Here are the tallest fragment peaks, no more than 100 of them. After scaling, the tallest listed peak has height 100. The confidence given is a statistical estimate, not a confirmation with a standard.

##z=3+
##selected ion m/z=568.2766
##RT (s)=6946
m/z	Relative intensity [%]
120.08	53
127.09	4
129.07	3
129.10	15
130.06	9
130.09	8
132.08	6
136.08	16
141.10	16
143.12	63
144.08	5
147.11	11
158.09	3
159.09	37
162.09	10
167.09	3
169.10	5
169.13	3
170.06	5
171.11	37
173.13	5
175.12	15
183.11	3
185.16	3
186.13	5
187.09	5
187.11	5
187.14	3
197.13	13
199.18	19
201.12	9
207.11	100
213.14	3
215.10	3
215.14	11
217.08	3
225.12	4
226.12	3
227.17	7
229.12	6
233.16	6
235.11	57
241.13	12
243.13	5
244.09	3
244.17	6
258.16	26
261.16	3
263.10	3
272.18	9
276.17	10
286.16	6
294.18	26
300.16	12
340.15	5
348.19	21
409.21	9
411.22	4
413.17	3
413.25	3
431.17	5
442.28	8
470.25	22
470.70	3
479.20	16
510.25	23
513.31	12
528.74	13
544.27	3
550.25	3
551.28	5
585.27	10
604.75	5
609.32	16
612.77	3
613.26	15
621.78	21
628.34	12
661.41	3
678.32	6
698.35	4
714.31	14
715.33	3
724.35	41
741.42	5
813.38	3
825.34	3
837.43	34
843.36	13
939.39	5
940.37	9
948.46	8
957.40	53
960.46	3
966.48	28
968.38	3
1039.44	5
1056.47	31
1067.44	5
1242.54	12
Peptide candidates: {"SFLIWVNEEDH[+57.0215]TR": "90%"}
Chemical formula: C76H111N21O24
Error: -1.8 ppm
Bonds covered: 11 of 12
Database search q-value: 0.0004
Organism: Mus musculus
Observed mass: 1701.808 Da
Residues whose order the peaks leave open: S1-F2
Peaks accounted for:
ion	m/z
a2	207.11
b2	235.11
F immonium	120.08
y7	957.40
W immonium	159.09
y8	1056.47
internal WV-CO	258.16
y3	470.25
b3	348.19
y9++	621.78
internal LI-CO	199.18
y7++	479.20
y1	175.12
y9-NH3++	613.26
y5	714.31
y8++	528.74
y6	843.36
y9	1242.54
y4	585.27
y2	276.17
y7-NH3	940.37
internal LI	227.17
internal WV	286.16
y10++	678.32
internal FL-CO	233.16
y7-H2O	939.39
y8-NH3	1039.44
internal NE	244.09
internal LIW	413.25
y7-NH3++	470.70
y9-H2O++	612.77
y1-NH3	158.09
y6-H2O++	413.17
internal FL	261.16

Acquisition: Organism: Mus musculus. The sample: genotype: wild type. Protein digestion was performed with trypsin. Tandem mass spectra were obtained on Q Exactive Plus by means of HCD fragmentation.